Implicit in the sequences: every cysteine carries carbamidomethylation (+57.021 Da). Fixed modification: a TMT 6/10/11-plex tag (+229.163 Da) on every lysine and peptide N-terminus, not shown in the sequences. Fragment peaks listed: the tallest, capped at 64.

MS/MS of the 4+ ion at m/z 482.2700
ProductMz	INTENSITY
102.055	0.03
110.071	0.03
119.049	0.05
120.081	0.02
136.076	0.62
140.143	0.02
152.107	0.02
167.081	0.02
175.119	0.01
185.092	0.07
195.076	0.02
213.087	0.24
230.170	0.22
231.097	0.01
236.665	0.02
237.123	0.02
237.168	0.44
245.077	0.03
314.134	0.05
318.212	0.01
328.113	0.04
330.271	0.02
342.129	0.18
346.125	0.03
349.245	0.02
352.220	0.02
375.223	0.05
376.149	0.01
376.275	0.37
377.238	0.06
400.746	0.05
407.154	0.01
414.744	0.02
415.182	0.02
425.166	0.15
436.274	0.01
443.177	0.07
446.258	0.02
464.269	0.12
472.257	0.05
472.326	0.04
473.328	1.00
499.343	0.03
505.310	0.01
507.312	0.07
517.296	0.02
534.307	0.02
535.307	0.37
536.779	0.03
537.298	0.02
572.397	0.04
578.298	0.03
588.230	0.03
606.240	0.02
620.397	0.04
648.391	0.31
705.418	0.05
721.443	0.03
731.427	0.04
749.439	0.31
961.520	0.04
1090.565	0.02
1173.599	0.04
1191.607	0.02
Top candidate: FSALTPDETYVPK (almost certain, 99%)
Modified residues: only the fixed ones; Mass error: -2.2 ppm; Bonds covered: 11 of 12; Protein: Albumin (ALB, P02769); Position in protein: 511-523; Species: Bos taurus; Neutral mass: 1925.051 Da; Residues whose order the peaks leave open: P6-D7
Annotated peaks:
ion	m/z
y2	473.328
immonium Y	136.076
y2^2	237.168
y1	376.275
b3	535.307
b4	648.391
b5	749.439
int. PD	213.087
tag ion	230.170
int. PDE	342.129
b2	464.269
int. TPDE	443.177
a3	507.312
int. PD-28	185.092
b1	377.238
int. TPD	314.134
b5-18	731.427
b9-18	1173.599
a4	620.397
int. DET-18	328.113
b7	961.520
y3	572.397
immonium E	102.055
int. DET	346.125
a5	721.443
int. DE	245.077
b3-18	517.296
int. PDETY	606.240
b8	1090.565
immonium F	120.081
b9	1191.607
a1	349.245
b2-18	446.258
a2	436.274
int. ET	231.097

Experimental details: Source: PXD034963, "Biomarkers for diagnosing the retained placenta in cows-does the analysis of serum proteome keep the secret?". The sample was obtained from Bos taurus. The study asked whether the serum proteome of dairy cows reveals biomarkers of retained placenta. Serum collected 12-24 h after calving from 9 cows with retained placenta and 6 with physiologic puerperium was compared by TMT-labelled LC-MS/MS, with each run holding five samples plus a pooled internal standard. Conditions of this sample: material: serum; time: 12-24 h after calving; mixed groups: retained placenta and physiologic puerperium samples plus pooled internal standard. The peptides come from proteins digested with trypsin. Acquired on Q Exactive.